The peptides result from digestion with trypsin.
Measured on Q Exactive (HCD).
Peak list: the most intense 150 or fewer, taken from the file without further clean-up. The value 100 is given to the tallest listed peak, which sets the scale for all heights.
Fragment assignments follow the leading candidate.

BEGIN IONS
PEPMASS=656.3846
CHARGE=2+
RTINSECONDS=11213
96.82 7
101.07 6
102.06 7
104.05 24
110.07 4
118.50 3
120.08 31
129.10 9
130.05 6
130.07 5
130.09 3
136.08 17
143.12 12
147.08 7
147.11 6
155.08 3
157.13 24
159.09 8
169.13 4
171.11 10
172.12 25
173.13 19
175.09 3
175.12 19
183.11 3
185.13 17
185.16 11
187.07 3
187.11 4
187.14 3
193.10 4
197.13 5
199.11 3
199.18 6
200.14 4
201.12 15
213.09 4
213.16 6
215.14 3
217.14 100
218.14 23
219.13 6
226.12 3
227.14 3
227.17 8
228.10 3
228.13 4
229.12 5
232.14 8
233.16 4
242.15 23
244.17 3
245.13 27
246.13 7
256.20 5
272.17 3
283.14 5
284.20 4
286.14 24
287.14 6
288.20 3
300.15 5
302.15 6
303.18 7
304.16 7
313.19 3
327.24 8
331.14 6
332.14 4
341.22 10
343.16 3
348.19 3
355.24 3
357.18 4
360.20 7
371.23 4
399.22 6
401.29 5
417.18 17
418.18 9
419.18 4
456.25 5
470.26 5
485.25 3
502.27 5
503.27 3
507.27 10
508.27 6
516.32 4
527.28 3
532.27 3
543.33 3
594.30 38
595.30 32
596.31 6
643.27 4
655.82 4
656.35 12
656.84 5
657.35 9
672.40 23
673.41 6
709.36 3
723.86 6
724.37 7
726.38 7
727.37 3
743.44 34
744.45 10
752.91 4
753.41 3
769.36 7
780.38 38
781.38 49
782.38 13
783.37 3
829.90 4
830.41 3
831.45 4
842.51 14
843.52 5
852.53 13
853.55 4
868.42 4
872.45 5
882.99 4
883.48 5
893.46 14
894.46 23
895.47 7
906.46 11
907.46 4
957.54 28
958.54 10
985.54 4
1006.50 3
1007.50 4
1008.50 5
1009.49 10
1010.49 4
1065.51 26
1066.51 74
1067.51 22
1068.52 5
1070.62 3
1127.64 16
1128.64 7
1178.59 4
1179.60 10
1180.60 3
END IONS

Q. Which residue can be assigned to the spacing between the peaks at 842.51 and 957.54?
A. It works out to 115.03, which fits aspartate (D) (residue mass 115.03).

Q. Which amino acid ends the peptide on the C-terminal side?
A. Arginine (R)

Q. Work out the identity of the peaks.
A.
157.13,a2
175.12,y1
185.13,b2
242.15,b3
288.20,y2
327.24,a4
355.24,b4
401.29,y3
470.26,b5
516.32,y4
672.40,y6
673.41,y6 iso1
743.44,y7
744.45,y7 iso1
842.51,y8
843.52,y8 iso1
957.54,y9
958.54,y9 iso1
1070.62,y10
1127.64,y11
1128.64,y11 iso1

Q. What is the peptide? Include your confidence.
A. ALGLDVAGVDIIR 99%

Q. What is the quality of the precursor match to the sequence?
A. Calculated m/z: 656.3852; error: -0.9 ppm.